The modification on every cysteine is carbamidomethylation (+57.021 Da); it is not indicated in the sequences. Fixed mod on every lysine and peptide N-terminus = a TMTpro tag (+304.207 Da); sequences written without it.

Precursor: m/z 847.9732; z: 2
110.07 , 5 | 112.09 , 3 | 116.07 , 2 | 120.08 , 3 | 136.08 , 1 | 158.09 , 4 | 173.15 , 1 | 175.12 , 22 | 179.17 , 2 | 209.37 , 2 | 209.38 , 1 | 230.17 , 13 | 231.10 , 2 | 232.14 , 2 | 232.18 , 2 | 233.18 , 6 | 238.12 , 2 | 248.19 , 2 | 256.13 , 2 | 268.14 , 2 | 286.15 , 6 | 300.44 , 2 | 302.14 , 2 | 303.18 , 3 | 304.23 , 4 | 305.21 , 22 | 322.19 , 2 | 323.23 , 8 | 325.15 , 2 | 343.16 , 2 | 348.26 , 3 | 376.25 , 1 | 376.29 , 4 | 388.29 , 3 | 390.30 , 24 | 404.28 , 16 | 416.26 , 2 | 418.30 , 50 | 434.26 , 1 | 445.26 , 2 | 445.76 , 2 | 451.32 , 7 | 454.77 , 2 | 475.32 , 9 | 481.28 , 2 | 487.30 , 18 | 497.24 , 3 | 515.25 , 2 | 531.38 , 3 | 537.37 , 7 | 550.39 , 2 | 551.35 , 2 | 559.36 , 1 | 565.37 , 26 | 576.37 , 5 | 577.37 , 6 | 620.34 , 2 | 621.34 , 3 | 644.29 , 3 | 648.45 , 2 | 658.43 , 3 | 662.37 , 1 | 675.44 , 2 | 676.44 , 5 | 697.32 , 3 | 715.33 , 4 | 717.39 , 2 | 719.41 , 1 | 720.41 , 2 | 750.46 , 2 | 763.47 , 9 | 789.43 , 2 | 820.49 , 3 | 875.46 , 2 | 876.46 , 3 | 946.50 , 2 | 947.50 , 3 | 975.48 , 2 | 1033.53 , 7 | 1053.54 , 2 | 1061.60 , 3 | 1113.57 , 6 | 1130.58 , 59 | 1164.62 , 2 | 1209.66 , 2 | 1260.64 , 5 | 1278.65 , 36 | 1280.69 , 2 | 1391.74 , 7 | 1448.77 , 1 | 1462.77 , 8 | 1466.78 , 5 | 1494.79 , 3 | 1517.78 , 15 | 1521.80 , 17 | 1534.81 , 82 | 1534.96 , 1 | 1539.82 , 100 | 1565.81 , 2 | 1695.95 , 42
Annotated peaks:
m/z 175.12: y_1+
m/z 303.18: y_2+
m/z 416.26: y_3+
m/z 487.30: y_4+
m/z 717.39: y_6+
m/z 875.46: y_8+
m/z 946.50: y_9+
m/z 1033.53: y_10+
m/z 1130.58: y_11+
m/z 418.30: b_1+
m/z 565.37: b_2+
m/z 820.49: b_5+
m/z 158.09: y_1-NH3+
m/z 286.15: y_2-NH3+
m/z 1061.60: b_8-H2O+
m/z 390.30: a_1+
m/z 537.37: a_2+
m/z 238.12: internal PSA-H2O
m/z 256.13: internal PSA
m/z 302.14: internal ATE
m/z 343.16: internal PSAS
m/z 515.25: internal PSASAT
m/z 112.09: immonium R-NH3
m/z 120.08: immonium F
m/z 305.21: tag ion
Suggested sequence: LFPSASATEAIQR
Posterior probability: 0.99
Modifications: only the fixed ones; Molecular formula: C69[13C]7H124N18[15N]2O23; Precursor error: -0.3 ppm; Share of listed intensity explained: 35%; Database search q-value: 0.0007; Source protein: NLR family member X1 (NLRX1, Q86UT6); Species: Homo sapiens; Neutral mass: 1693.932 Da; Residues whose order the peaks leave open: S6-A7, T8-E9

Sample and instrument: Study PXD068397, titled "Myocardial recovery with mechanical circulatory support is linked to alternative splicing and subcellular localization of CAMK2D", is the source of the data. The biological source of the sample is Homo sapiens. Proteins were subjected to digestion with trypsin. Source instrument: Q Exactive HF-X. Fragments with a clear isotope pattern were recalculated as singly charged ions.